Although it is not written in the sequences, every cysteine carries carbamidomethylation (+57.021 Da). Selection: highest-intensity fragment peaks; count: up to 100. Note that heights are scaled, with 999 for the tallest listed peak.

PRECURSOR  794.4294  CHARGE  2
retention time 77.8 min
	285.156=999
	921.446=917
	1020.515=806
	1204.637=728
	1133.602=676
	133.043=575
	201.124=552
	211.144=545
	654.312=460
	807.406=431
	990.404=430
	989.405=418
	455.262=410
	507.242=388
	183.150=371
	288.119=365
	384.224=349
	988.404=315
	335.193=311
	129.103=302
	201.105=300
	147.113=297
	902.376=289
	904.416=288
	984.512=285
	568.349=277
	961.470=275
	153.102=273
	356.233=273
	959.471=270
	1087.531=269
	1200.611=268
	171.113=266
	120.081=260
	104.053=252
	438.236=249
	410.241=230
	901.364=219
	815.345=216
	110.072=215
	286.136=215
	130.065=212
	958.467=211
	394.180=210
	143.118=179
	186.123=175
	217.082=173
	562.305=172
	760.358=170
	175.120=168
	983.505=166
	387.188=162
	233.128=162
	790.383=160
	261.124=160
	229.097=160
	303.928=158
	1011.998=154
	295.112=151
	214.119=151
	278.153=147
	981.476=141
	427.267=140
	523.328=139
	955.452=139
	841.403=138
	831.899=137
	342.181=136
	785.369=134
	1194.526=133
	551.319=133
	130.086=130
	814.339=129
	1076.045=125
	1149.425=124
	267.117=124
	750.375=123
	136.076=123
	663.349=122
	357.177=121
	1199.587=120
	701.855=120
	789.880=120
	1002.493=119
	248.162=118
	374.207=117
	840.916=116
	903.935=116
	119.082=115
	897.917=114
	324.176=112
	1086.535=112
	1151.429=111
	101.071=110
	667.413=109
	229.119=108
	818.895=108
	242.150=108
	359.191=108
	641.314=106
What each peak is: y1 +K 147.11; y2 +M 278.15; y5 +GQV 562.31; y6 +T 663.35; y8 +GS 807.41; y9 +N 921.45; y10 +V 1020.52; y11 +L 1133.60; y12 +A 1204.64; b2 +GL 171.11; b3 +N 285.16; b4 +V 384.22; b5 +A 455.26; b6 +L 568.35; b7 +V 667.41; y1-H2O 129.10; y1-NH3 130.09; y2-NH3 261.12; y8-NH3 790.38; y9-NH3 904.42; b2-H2O 153.10; b5-NH3 438.24; b6-NH3 551.32; a2 143.12; a5 427.27; imm Q 101.07; imm M 104.05
Candidates:
  GLNVALVNGSTGQVMK, probability 99%
PTMs: none; Mass error: -0.5 ppm; Share of listed intensity explained: 38%; Backbone bonds with an ion: 11 of 15; Protein match: Protein FAM3D (Fam3d, P97805); Protein positions: 99-114; Measured neutral mass: 1586.844 Da

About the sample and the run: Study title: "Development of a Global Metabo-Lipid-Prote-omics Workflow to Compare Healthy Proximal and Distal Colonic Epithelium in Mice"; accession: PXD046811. Origin (species): Mus musculus. Proteolysis: trypsin. The instrument in this experiment was Q Exactive HF-X; ions were fragmented by HCD.